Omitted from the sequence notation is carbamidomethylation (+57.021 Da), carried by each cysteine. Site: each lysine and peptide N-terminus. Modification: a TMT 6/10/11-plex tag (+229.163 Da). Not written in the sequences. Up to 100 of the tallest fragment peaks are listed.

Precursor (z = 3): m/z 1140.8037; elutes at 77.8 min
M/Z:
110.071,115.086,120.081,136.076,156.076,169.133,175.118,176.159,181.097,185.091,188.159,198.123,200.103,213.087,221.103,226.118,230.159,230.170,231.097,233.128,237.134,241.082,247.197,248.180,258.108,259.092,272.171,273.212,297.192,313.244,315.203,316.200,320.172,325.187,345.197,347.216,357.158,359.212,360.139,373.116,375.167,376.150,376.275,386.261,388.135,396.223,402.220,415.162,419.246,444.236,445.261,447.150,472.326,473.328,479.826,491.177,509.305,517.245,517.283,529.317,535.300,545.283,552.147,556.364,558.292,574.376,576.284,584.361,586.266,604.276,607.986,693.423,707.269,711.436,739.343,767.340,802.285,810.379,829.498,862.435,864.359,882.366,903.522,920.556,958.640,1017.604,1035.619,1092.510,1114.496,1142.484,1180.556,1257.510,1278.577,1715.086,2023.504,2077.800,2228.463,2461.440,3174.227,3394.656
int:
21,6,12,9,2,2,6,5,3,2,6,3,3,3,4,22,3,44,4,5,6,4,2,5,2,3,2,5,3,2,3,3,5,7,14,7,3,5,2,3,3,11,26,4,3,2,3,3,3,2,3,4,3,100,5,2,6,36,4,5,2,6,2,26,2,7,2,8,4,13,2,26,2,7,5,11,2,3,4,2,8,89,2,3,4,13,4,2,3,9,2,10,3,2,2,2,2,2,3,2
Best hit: DGDSYDPYDFS(+79.97)DTEEEMPQVHT(+79.97)PK [0.55] / DGDSYDPYDFSDT(+79.97)EEEMPQVHT(+79.97)PK [0.45]
Source protein: DNA replication licensing factor MCM3 (MCM3, P25205); Precursor neutral mass: 3419.389 Da
Ion assignments for the leading candidate: 110.07 immonium H; 120.08 immonium F; 136.08 immonium Y; 185.09 DP-CO internal; 198.12 PQ-CO internal; 213.09 DP internal; 226.12 PQ internal; 230.17 cleaved tag; 231.10 TE internal; 237.13 VH internal; 241.08 EE-H2O internal; 259.09 EE internal; 325.19 PQV internal; 345.20 b1; 347.22 y4-H3PO4++; 357.16 MPQ internal; 360.14 TEE internal; 376.15 YDP internal; 376.28 y1; 388.14 EEE internal; 402.22 b2; 473.33 y2; 491.18 DPYD internal; 509.31 y7-H3PO4++; 517.25 b3; 556.36 y3-H3PO4; 558.29 y7++; 576.28 a4; 586.27 b4-H2O; 604.28 b4; 693.42 y4-H3PO4; 739.34 a5; 767.34 b5; 864.36 b6-H2O; 882.37 b6; 920.56 y6-H3PO4; 1017.60 y7-H3PO4; 1142.48 b8; 1257.51 b9

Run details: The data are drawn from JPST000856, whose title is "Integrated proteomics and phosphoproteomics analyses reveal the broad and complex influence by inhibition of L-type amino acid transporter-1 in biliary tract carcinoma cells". Origin (species): Homo sapiens. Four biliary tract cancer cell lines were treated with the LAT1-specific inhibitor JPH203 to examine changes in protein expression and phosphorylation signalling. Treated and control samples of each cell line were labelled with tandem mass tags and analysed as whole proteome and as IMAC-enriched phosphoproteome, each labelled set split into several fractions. Recorded for this sample: strain: KKU-213; material: biliary tract cancer cells; extract: IMAC phosphopeptide enrichment. The proteins had been digested by trypsin. MS used: Q Exactive.